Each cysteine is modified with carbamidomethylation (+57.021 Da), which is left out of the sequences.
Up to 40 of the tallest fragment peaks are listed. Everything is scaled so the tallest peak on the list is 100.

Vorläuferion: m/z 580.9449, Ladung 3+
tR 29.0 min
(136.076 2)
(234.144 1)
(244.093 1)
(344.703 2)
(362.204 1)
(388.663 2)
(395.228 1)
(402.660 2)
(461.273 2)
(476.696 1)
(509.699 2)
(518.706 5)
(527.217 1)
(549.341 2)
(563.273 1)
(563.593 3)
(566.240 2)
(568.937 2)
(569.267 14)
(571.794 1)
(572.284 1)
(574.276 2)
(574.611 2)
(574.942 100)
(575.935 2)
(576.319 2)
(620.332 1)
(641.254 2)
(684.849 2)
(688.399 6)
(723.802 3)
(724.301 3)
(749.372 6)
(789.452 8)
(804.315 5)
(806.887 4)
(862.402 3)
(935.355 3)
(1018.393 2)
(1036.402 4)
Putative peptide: QDEERYMTLNVQSK, probability 99%
Modifications: none; Molecular formula: C72H117N21O27S; Calculated mass: 1739.8148 Da; Error: -1.1 ppm; Share of listed intensity explained: 77%; Bonds covered: 9 of 13; Neutral mass: 1739.813 Da
Annotated peaks: 574.942 -> p-H2O^3, 789.452 -> y7, 749.372 -> y12^2, 688.399 -> y6, 804.315 -> b6-NH3, 518.706 -> b8-NH3^2, 806.887 -> y13^2, 1036.402 -> b8-NH3, 935.355 -> b7-NH3, 461.273 -> y4, 641.254 -> b5-NH3, 684.849 -> y11^2, 136.076 -> immonium Y, 344.703 -> y6^2, 402.660 -> b6-NH3^2, 362.204 -> y3, 620.332 -> y10^2, 395.228 -> y7^2, 527.217 -> b8^2, 234.144 -> y2, 244.093 -> b2, 476.696 -> b7^2

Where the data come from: MS/MS fragmentation: HCD. No biological sample was used; the peptides were synthesised.